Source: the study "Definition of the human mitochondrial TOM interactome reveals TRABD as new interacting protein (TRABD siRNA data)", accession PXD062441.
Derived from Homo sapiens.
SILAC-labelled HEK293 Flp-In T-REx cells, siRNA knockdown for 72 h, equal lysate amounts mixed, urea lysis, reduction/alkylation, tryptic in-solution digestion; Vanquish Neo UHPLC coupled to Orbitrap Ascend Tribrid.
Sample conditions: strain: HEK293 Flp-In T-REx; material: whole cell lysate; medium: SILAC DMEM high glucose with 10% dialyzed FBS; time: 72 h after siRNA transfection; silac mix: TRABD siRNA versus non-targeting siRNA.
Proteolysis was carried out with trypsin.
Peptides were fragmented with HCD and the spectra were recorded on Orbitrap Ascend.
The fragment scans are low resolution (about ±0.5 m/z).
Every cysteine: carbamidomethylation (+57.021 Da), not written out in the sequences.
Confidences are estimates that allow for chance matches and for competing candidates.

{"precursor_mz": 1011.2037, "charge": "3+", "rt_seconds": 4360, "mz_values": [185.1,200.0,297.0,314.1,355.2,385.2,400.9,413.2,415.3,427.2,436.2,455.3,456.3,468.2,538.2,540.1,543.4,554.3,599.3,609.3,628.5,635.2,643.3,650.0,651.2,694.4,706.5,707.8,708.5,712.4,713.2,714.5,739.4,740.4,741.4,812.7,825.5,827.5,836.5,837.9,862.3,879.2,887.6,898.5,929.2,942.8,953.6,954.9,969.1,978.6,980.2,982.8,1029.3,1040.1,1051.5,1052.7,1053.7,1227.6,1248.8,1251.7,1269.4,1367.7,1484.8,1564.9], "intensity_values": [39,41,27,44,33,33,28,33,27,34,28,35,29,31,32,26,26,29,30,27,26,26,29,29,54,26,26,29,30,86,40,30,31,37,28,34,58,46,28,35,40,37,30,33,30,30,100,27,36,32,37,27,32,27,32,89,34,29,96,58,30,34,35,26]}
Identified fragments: y1 = 185.1; b2 = 200.0; b3 = 314.1; b4 = 413.2; y4 = 455.3; y5 = 554.3; b6-H2O = 609.3; y7-H2O = 694.4; y7 = 712.4; y14++ = 739.4; y8 = 825.5; b8 = 827.5; y9 = 953.6; b20++ = 1040.1; y10 = 1052.7; y12 = 1248.8; y15 = 1564.9
Top hit: AQNVTLEAILQNATSDNPVVQLSAVQAAR[+10.0083]
Certainty: 0.99
Modifications: a heavy SILAC label on R29
Chemical formula: C122[13C]6H217N35[15N]4O45
Error: -2.7 ppm
Explained intensity: 36%
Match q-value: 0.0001